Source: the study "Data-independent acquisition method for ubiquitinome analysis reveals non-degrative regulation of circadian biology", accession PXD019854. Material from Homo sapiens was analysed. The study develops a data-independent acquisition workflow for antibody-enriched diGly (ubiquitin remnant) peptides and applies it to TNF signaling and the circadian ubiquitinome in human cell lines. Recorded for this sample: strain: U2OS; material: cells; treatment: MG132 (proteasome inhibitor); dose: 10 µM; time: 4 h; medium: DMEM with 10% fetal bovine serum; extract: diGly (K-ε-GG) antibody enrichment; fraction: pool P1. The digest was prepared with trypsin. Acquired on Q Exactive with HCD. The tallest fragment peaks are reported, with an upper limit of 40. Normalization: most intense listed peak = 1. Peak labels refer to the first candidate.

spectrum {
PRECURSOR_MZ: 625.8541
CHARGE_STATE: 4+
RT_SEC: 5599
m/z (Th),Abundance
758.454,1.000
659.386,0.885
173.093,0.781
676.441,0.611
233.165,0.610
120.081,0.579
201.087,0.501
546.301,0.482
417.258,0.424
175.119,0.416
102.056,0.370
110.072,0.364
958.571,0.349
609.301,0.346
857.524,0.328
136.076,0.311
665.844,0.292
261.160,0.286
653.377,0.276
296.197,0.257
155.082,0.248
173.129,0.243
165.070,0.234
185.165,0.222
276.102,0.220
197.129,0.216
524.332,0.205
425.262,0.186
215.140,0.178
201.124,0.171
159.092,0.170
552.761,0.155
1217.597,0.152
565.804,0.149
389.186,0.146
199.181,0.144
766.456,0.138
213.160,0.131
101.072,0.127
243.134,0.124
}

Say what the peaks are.
- y1 +R, 175.119
- y2 +K(gg), 417.258
- y3 +E, 546.301
- y4 +I, 659.386
- y5 +V, 758.454
- y6 +V, 857.524
- y7 +T, 958.571
- b2 +AE, 201.087
- b11^2, 552.761
- b12 +L, 1217.597
- b12^2, 609.301
- b13^2 +L, 665.844
- a2, 173.093
- int(TV-CO), 173.129
- int(LV-CO), 185.165
- int(LT-H2O), 197.129
- int(TV), 201.124
- int(LV), 213.160
- int(LT), 215.140
- int(IE), 243.134
- imm(Q), 101.072
- imm(E), 102.056
- imm(H), 110.072

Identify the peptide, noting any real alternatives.
AEDQGVHPQAALLVLTVVIEK(gg)R - very high, 99%
Probably co-isolated: M(ox)QLLETEFSHTVGELIEVHLR, charge 4, m/z 625.08; its peaks: b2 276.102, b3 389.186, y3 425.262, y4 524.332, y5 653.377, y6 766.456